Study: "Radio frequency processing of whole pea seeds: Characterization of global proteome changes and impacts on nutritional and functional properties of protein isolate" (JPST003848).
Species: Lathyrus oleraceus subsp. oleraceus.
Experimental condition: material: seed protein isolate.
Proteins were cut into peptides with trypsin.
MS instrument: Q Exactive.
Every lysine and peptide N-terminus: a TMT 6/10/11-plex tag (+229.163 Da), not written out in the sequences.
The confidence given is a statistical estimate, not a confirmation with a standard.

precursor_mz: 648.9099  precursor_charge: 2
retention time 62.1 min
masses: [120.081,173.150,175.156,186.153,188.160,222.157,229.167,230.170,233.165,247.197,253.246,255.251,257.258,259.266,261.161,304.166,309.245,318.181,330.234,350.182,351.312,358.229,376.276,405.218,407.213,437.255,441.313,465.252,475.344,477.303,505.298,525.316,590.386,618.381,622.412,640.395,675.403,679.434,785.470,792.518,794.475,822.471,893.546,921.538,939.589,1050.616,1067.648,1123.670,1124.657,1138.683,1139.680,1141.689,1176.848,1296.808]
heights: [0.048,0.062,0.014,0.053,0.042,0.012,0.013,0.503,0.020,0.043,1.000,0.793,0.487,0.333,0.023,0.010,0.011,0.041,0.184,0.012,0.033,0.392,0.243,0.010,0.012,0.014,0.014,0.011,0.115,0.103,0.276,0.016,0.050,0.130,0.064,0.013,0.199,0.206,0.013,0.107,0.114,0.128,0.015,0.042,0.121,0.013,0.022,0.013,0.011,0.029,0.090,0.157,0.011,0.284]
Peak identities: 230.17 = tag ion, 358.23 = b(1), 1296.81 = parent, 505.30 = b(2), 376.28 = y(1), 679.43 = y(4), 675.40 = b(4), 330.23 = a(1), 618.38 = b(3), 822.47 = b(5), 939.59 = y(6), 475.34 = y(2), 794.48 = a(5), 792.52 = y(5), 477.30 = a(2), 622.41 = y(3), 590.39 = a(3), 120.08 = imm(F), 921.54 = b(6), 318.18 = FLG internal, 893.55 = a(6), 640.40 = parent-NH3++, 465.25 = FLGF internal, 304.17 = GFV internal
Proposed sequence: QFLGFVK - 0.99
Mods: only the fixed ones; Monoisotopic mass: 1295.8007 Da; Bond coverage: 6 of 6; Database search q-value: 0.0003; Neutral mass: 1295.805 Da; Order taken from the database: none